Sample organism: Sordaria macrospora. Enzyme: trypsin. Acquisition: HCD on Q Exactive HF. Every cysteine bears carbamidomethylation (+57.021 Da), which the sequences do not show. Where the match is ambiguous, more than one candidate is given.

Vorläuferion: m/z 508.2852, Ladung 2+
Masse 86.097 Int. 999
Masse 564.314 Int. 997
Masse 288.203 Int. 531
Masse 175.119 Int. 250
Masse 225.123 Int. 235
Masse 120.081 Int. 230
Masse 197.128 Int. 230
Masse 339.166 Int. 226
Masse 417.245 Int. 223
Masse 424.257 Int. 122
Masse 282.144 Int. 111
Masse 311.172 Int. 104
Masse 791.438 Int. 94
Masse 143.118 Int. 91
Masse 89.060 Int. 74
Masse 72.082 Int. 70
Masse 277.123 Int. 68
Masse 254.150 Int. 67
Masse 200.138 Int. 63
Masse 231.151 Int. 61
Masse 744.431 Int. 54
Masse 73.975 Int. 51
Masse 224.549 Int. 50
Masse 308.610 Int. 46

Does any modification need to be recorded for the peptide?
Yes. Present: cyclisation to pyroglutamate on the N-terminus.

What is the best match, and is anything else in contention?
[Gln->pyro-Glu]-QLGGIFELR (confidence 99%)

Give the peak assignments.
175.119 is y1 +R, 288.203 is y2 +L, 417.245 is y3 +E, 564.314 is y4 +F, 791.438 is y7 +GGI, 225.123 is b2 +[Gln->pyro-Glu]-QL, 282.144 is b3 +G, 339.166 is b4 +G, 197.128 is a2, 254.150 is a3, 311.172 is a4, 86.097 is imm(L/I), 120.081 is imm(F)

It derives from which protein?
NIPSNAP domain-containing protein (SMACR_09107, A0A8S8ZKG7), residues 229 to 237.

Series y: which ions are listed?
y1, y2, y3, y4 and y7.